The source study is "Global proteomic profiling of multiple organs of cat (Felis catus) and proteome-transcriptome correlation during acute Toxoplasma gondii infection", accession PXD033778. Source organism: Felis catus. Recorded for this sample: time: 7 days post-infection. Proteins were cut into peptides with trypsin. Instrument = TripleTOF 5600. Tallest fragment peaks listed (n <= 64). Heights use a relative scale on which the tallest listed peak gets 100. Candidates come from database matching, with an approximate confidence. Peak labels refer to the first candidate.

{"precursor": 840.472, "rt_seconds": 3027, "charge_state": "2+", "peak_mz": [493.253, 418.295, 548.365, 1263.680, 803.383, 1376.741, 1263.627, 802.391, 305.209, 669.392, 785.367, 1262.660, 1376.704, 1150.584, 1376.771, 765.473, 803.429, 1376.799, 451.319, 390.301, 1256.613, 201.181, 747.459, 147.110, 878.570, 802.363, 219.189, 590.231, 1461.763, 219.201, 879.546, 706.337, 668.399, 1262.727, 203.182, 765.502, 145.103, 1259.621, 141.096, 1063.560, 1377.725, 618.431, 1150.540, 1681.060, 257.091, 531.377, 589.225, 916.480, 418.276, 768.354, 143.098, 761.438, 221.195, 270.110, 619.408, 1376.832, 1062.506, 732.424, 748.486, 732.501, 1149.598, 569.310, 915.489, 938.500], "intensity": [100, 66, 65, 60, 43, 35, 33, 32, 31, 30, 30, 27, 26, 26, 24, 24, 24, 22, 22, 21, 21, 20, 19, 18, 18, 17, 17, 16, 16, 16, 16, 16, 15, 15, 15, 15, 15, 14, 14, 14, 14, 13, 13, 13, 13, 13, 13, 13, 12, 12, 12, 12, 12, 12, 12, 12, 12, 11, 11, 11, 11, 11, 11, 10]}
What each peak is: y4 at 493.253, b1 at 418.295, y7 at 802.391, y7-NH3 at 785.367, y11 at 1262.660, b4 at 765.473, a1 at 390.301, b4-H2O at 747.459, b5 at 878.570, b2 at 531.377, internal-PDG at 270.110
Rank 1: [+304.2054]-ILSFIPPDGNFR
Probability: 90%
Close rivals: none
Molecular formula: C72[13C]7H122N19[15N]O20
Theoretical neutral mass: 1678.9349 Da
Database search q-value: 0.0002
Stretches of unproven order: S3-F4, P6-D8, G9-R12